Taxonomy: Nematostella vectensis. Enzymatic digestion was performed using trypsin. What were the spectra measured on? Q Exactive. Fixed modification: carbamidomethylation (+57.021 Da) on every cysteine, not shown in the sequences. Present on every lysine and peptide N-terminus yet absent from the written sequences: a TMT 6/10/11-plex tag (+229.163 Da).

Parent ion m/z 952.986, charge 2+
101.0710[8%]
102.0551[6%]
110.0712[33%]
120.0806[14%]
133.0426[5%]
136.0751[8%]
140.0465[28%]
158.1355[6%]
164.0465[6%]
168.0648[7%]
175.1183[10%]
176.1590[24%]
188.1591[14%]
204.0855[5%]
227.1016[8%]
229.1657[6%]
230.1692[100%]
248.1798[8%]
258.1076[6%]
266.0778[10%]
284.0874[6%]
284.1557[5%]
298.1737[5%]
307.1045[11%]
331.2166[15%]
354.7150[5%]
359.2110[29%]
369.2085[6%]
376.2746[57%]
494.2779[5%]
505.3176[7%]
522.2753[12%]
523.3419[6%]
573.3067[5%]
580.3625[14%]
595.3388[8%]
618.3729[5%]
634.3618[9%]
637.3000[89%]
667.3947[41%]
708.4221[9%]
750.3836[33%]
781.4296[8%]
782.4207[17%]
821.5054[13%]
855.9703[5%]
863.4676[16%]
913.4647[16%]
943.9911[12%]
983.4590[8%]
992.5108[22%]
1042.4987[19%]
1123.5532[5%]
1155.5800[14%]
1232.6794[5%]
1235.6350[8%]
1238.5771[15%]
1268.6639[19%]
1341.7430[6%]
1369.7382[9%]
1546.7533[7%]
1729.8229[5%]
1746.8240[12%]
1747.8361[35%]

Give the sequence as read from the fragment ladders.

A neutral mass of 1903.957 Da follows from the precursor at m/z 952.986 with charge 2+.

y series from the C-terminal end, starting value H2O + H+ (19.018):
y1 376.2746: +357.2568 = K(+229.16)
y2 523.3419: +147.0673 = F
y3 580.3625: +57.0206 = G
y4 667.3947: +87.0322 = S
y5 782.4207: +115.0260 = D
y6 913.4647: +131.0440 = M
y7 1042.4987: +129.0340 = E
y8 1155.5800: +113.0813 = L/I
y9 1268.6639: +113.0839 = L/I
y11 1546.7533: +278.0894 = a gap that could be D + Y, or F + M, or M + M(+15.99)
Subtract the last y ion from the whole peptide (MH+): 358.21 = E with the terminal +229.16

b fragments, read from the N-terminus, starting with one proton (1.007):
b1 359.2110: +358.2037 = E with the terminal +229.16
b2 522.2753: +163.0643 = Y
b3 637.3000: +115.0247 = D
b4 750.3836: +113.0836 = L/I
b5 863.4676: +113.0840 = L/I
b6 992.5108: +129.0432 = E
b7 1123.5532: +131.0424 = M
b8 1238.5771: +115.0239 = D

The peptide matched here is EYDIIEMDSGFK; its mass is calculated as 1903.964 Da. The mass differences alone cannot distinguish L from I.

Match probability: 99%
Identified fragments: imm(E) at 102.06, imm(F) at 120.08, imm(Y) at 136.08, tag ion at 230.17, a1 at 331.22, b1 at 359.21, y1 at 376.27, a2 at 494.28, b2 at 522.28, y2 at 523.34, y3 at 580.36, b3 at 637.30, y4 at 667.39, b4 at 750.38, y5 at 782.42, b5 at 863.47, y6 at 913.46, b6 at 992.51, y7 at 1042.50, b7 at 1123.55, y8 at 1155.58, b8 at 1238.58, y9 at 1268.66, y11 at 1546.75